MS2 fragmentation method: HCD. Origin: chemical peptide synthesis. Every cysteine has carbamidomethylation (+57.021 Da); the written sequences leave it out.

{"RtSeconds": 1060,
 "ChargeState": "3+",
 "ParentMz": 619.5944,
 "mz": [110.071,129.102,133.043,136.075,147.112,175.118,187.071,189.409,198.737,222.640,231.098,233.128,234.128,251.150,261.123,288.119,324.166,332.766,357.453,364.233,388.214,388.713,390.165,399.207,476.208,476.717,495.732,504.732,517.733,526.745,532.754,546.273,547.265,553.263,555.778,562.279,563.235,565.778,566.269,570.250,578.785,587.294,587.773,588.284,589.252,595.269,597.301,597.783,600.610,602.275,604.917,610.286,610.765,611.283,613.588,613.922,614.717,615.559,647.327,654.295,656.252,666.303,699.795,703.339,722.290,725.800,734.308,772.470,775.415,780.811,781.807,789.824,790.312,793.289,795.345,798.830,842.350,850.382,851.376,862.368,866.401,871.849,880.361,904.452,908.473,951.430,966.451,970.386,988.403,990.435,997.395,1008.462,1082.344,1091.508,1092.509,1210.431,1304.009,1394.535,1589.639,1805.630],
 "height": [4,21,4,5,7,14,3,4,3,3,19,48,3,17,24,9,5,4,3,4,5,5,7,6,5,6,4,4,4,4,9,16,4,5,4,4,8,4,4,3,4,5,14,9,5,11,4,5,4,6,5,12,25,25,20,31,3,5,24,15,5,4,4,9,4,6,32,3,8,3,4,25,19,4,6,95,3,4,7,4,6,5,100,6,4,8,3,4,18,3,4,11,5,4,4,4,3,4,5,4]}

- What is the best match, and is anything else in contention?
  PYECNECEKTFSHR
Assignment confidence: confident

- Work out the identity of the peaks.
  175.118 [y1 +R], 399.207 [y3 +SH], 546.273 [y4 +F], 647.327 [y5 +T], 324.166 [y5^2], 775.415 [y6 +K], 388.214 [y6^2], 904.452 [y7 +E], 532.754 [y8^2 +C], 654.295 [y10^2 +NE], 734.308 [y11^2 +C], 798.830 [y12^2 +E], 880.361 [y13^2 +Y], 261.123 [b2 +PY], 390.165 [b3 +E], 793.289 [b6 +CNE], 1082.344 [b8 +CE], 1210.431 [b9 +K], 656.252 [b10^2 +T], 725.800 [y11-NH3^2], 789.824 [y12-H2O^2], 790.312 [y12-NH3^2], 871.849 [y13-NH3^2], 233.128 [a2], 613.588 [p-H2O^3], 613.922 [p-NH3^3], 110.071 [immonium H], 133.043 [immonium C(cam)], 136.075 [immonium Y]